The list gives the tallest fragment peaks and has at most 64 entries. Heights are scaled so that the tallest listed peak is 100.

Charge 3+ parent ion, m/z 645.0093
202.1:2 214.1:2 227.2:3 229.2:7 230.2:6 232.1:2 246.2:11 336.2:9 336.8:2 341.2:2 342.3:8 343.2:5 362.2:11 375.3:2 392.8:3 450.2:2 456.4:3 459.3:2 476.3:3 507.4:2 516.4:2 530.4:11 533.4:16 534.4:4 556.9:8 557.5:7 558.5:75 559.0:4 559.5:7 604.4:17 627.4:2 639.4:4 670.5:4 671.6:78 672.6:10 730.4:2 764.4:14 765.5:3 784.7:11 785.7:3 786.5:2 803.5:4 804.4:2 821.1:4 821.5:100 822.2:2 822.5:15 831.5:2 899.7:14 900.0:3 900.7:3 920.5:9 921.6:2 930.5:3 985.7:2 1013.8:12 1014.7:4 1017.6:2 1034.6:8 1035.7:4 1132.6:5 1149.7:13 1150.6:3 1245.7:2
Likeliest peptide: (+304.21)-GPVLLDNVGC(+57.02)AGTEAR
Confidence: 99%
Could also be: n/a
Calculated monoisotopic mass: 1932.0060 Da | Error: +0.1 ppm | Bond coverage: 13 of 15 | From protein: Scavenger receptor cysteine-rich domain-containing group B protein (SSC4D, Q8WTU2) | Location: 404-419 | Protein's organism: Homo sapiens | Precursor neutral mass: 1932.006 Da | Order not shown by the fragments: P2-V3, A15-R16
Assigned peaks: 821.5: y8, 671.6: b4, 558.5: b3, 604.4: y6, 533.4: y5, 899.7: b6, 764.4: y7, 1149.7: y11, 1013.8: b7, 784.7: b5, 530.4: a3, 246.2: y2, 362.2: b1, 672.6: b4 13C, 920.5: y9, 1034.6: y10, 556.9: b8^2, 229.2: y2-17, 1132.6: y11-17, 803.5: y8-18, 534.4: y5 13C, 1014.7: b7 13C, 1035.7: y10 13C, 785.7: b5 13C, 1150.6: y11 13C, 476.3: y4, 765.5: y7 13C, 1245.7: y12-17, 921.6: y9 13C, 375.3: y3, 804.4: y8-18 13C

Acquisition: Biological source: Homo sapiens. Digestion was done with trypsin. Tandem mass spectra were obtained on Orbitrap Eclipse by means of HCD fragmentation. Fragment masses are of low resolution, good to about 0.5 m/z.